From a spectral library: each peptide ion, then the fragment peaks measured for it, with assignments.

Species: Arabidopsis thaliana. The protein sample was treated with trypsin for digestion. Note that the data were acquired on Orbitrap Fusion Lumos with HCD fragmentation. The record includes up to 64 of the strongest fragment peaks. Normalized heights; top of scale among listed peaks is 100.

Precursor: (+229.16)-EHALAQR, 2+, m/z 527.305
• 110.0714 [12%] [imm(H)]
• 112.0871 [6%] [imm(R-NH3)]
• 148.6475 [6%]
• 157.1330 [5%]
• 158.0925 [8%] [y1-NH3]
• 159.1332 [5%]
• 173.1497 [3%]
• 175.1191 [56%] [y1]
• 175.1565 [5%]
• 178.3079 [7%]
• 188.1597 [4%]
• 200.1033 [7%] [internal AQ]
• 209.1033 [4%] [internal HA]
• 226.1189 [5%]
• 230.1704 [48%] [tag ion]
• 248.1811 [11%]
• 248.6398 [9%]
• 262.1842 [5%]
• 268.1409 [5%]
• 269.1248 [6%]
• 281.0706 [10%]
• 284.1584 [23%]
• 286.1512 [12%] [y2-NH3]
• 303.1779 [5%] [y2]
• 326.7032 [8%]
• 331.2184 [22%] [a1]
• 340.1618 [8%]
• 340.7006 [21%] [b4^2]
• 348.2016 [8%] [y6^2]
• 357.1890 [6%] [y3-NH3]
• 359.2133 [32%] [b1]
• 374.2151 [7%] [y3]
• 376.2194 [14%] [b5^2]
• 376.2763 [11%]
• 384.7325 [6%]
• 393.2311 [6%]
• 440.2490 [6%] [b6^2]
• 468.2773 [8%] [a2]
• 487.2990 [9%] [y4]
• 494.8039 [7%]
• 495.2727 [4%]
• 495.8038 [16%]
• 496.2724 [35%] [b2]
• 513.3346 [6%]
• 518.2983 [11%] [precursor-H2O^2]
• 518.7925 [16%] [precursor-NH3^2]
• 523.2686 [4%]
• 539.3135 [7%] [a3]
• 558.3369 [18%] [y5]
• 567.3095 [59%] [b3]
• 652.3990 [7%] [a4]
• 673.3654 [4%]
• 678.3684 [5%] [y6-NH3]
• 680.3931 [45%] [b4]
• 695.3950 [55%] [y6]
• 723.4363 [4%] [a5]
• 751.4301 [36%] [b5]
• 768.4572 [6%]
• 824.4375 [17%]
• 878.4523 [6%]
• 879.4792 [16%]
• 881.4583 [6%]
• 895.4748 [48%]
• 896.4755 [100%]
P(correct): 0.99

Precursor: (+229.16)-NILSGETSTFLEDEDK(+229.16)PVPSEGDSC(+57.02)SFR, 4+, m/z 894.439
• 120.0808 [48%] [imm(F)]
• 136.0758 [30%]
• 175.1193 [16%] [y1]
• 178.3054 [66%]
• 178.3156 [71%]
• 179.0486 [16%]
• 230.1704 [98%] [tag ion]
• 276.1016 [82%]
• 376.2764 [43%]
• 445.2623 [28%]
• 457.2975 [14%] [b2]
• 472.7676 [26%]
• 530.3516 [22%]
• 531.3530 [22%]
• 543.3188 [33%]
• 557.3156 [13%]
• 557.8063 [15%]
• 558.3457 [38%]
• 559.3494 [62%]
• 570.3834 [38%] [b3]
• 571.2346 [20%] [y10^2]
• 576.3542 [13%]
• 628.2915 [17%]
• 656.2842 [46%] [y5]
• 656.4188 [28%]
• 657.4182 [38%] [b4]
• 671.4304 [33%]
• 672.4327 [57%]
• 705.4012 [17%]
• 714.4352 [22%] [b5]
• 729.4559 [33%]
• 747.4648 [14%]
• 787.3962 [16%]
• 793.3975 [17%]
• 804.4691 [16%]
• 828.3293 [20%] [y7]
• 843.4800 [60%] [b6]
• 846.4097 [14%]
• 847.9247 [36%] [y13^2]
• 876.5254 [22%]
• 877.5057 [15%]
• 888.1340 [15%]
• 890.4949 [13%]
• 944.5244 [29%] [b7]
• 956.4598 [27%]
• 957.3725 [17%] [y8]
• 970.4644 [15%]
• 1025.4789 [12%]
• 1027.4728 [15%] [y16^2]
• 1031.5562 [16%] [b8]
• 1044.4030 [21%] [y9]
• 1091.9937 [25%] [y17^2]
• 1114.5947 [27%] [b9-H2O]
• 1119.5846 [17%] [b16^2]
• 1141.4587 [100%] [y10]
• 1148.5365 [20%] [y18^2]
• 1155.6135 [12%]
• 1183.5490 [15%]
• 1201.5654 [14%]
• 1203.6489 [12%]
• 1217.6423 [23%] [b18^2]
• 1222.0684 [12%] [y19^2]
• 1330.6260 [12%]
• 1337.5824 [40%] [y12]
P(correct): 0.99

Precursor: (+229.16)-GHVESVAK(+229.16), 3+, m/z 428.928
• 110.0714 [2%] [imm(H)]
• 149.0451 [4%]
• 159.1131 [6%] [internal SV-CO]
• 167.0557 [8%]
• 171.0765 [1%]
• 178.3102 [7%]
• 187.1080 [1%] [internal SV]
• 198.6318 [24%]
• 199.0717 [2%] [internal ES-H2O]
• 201.1236 [3%] [internal VE-CO]
• 212.6293 [16%] [b2^2]
• 217.0819 [1%] [internal ES]
• 225.0432 [2%]
• 229.1188 [1%] [internal VE]
• 230.1706 [14%] [tag ion]
• 247.1970 [2%]
• 248.1660 [6%]
• 259.1976 [1%] [a1]
• 262.1637 [9%] [b3^2]
• 287.1922 [12%] [b1]
• 298.1403 [2%] [internal VES-H2O]
• 312.6876 [4%]
• 316.1516 [1%] [internal VES]
• 324.9874 [2%]
• 326.6852 [11%] [b4^2]
• 341.0199 [1%]
• 342.9981 [4%]
• 347.1974 [1%]
• 356.2044 [1%]
• 359.0292 [53%]
• 361.1961 [11%] [b5-H2O^2]
• 370.2014 [7%] [b5^2]
• 376.2766 [25%] [y1]
• 380.2614 [4%]
• 396.2565 [22%] [a2]
• 423.2486 [4%] [precursor-NH3^3]
• 424.2516 [100%] [b2]
• 446.3116 [2%]
• 447.3138 [58%] [y2]
• 495.3253 [6%] [a3]
• 523.3199 [11%] [b3]
• 546.3823 [10%] [y3]
• 615.4048 [2%] [y4-H2O]
• 624.3684 [1%] [a4]
• 633.4142 [21%] [y4]
• 652.3631 [6%] [b4]
• 711.4007 [1%] [a5]
• 721.3836 [4%] [b5-H2O]
• 739.3948 [3%] [b5]
• 744.4462 [5%] [y5-H2O]
• 762.4569 [6%] [y5]
P(correct): 0.99

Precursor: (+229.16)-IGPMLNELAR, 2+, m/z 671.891
• 111.1677 [3%]
• 111.1718 [2%]
• 112.0872 [2%] [imm(R-NH3)]
• 131.7364 [3%]
• 131.8479 [3%]
• 132.0711 [2%]
• 158.0925 [5%] [y1-NH3]
• 173.1498 [3%]
• 175.1191 [34%] [y1]
• 175.1564 [4%]
• 178.3121 [25%]
• 188.1598 [4%]
• 228.1345 [4%] [internal LN]
• 229.1299 [7%] [y2-NH3]
• 229.1668 [4%]
• 230.1704 [83%] [tag ion]
• 244.0930 [5%] [internal NE]
• 246.1562 [4%] [y2]
• 286.1220 [3%] [internal GPM]
• 314.2575 [2%]
• 315.2600 [39%] [a1]
• 342.2148 [5%] [y3-NH3]
• 343.2551 [43%] [b1]
• 357.1772 [4%] [internal LNE]
• 359.2409 [23%] [y3]
• 371.2308 [4%]
• 400.2763 [18%] [b2]
• 405.7423 [2%]
• 428.2533 [4%]
• 446.2442 [3%]
• 488.2842 [4%] [y4]
• 492.7743 [10%]
• 559.3312 [3%]
• 585.3008 [3%] [y5-NH3]
• 600.3762 [4%] [a4]
• 602.3284 [5%] [y5]
• 628.3702 [25%] [b4]
• 642.2935 [2%]
• 649.8919 [2%]
• 650.8782 [3%]
• 651.3825 [3%]
• 662.8874 [6%] [precursor-H2O^2]
• 663.3811 [10%] [precursor-NH3^2]
• 713.4577 [5%] [a5]
• 715.4101 [5%] [y6]
• 741.4544 [19%] [b5]
• 846.4561 [3%] [y7]
• 855.4984 [19%] [b6]
• 943.5046 [27%] [y8]
• 956.5457 [10%] [a7]
• 983.5064 [8%] [y9-NH3]
• 984.5383 [38%] [b7]
• 1000.5260 [100%] [y9]
• 1000.6485 [3%]
• 1069.6315 [2%] [a8]
• 1097.6233 [16%] [b8]
• 1113.6096 [26%]
• 1113.7343 [2%]
• 1152.6122 [2%]
• 1167.6248 [6%]
• 1168.6429 [15%]
• 1184.6462 [33%]
• 1185.6481 [74%]
• 1188.6565 [54%]
P(correct): 0.99

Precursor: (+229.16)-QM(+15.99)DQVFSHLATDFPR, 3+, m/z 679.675
• 110.0713 [56%] [imm(H)]
• 120.0808 [41%] [imm(F)]
• 136.0757 [20%]
• 175.1192 [16%] [y1]
• 178.3044 [38%]
• 178.3143 [100%]
• 213.0867 [13%]
• 230.1703 [43%] [tag ion]
• 248.1810 [13%]
• 255.1454 [23%] [y2-NH3]
• 272.1718 [12%] [y2]
• 289.1871 [20%]
• 343.2553 [21%]
• 358.2289 [12%] [b1]
• 374.6793 [13%]
• 376.2766 [84%]
• 419.2411 [87%] [y3]
• 428.2512 [25%]
• 433.2972 [22%]
• 441.7490 [21%]
• 450.7617 [24%]
• 463.3087 [23%]
• 478.7519 [14%] [y8^2]
• 489.3604 [17%]
• 492.2793 [15%]
• 506.2775 [19%]
• 508.3020 [12%]
• 516.7836 [18%]
• 539.3413 [15%]
• 556.2961 [21%] [b3-CH4SO]
• 557.3514 [14%]
• 577.3674 [28%]
• 578.2966 [17%]
• 595.7983 [17%] [y10^2]
• 600.7874 [15%] [b8-H2O^2]
• 617.3833 [15%]
• 635.3168 [15%] [y5]
• 647.8895 [82%]
• 658.3431 [25%] [precursor-CH4SO^3]
• 658.6752 [44%] [precursor-CH4SO^3 M+1]
• 661.4094 [25%]
• 676.3973 [13%]
• 684.3519 [22%] [b4-CH4SO]
• 690.4508 [25%]
• 706.3535 [94%] [y6]
• 714.4366 [23%]
• 720.4133 [17%]
• 733.4173 [17%]
• 748.3505 [35%] [b4]
• 766.9133 [24%]
• 783.4216 [23%] [b5-CH4SO]
• 790.4531 [22%]
• 819.4371 [73%] [y7]
• 847.4219 [34%] [b5]
• 896.9557 [13%]
• 914.5560 [13%]
• 921.5001 [36%]
• 956.4963 [26%] [y8]
• 994.4904 [16%] [b6]
• 1017.5224 [29%] [b7-CH4SO]
• 1043.5281 [35%] [y9]
• 1063.5137 [15%] [b7-H2O]
• 1081.5184 [25%] [b7]
• 1190.6023 [15%] [y10]
P(correct): 0.99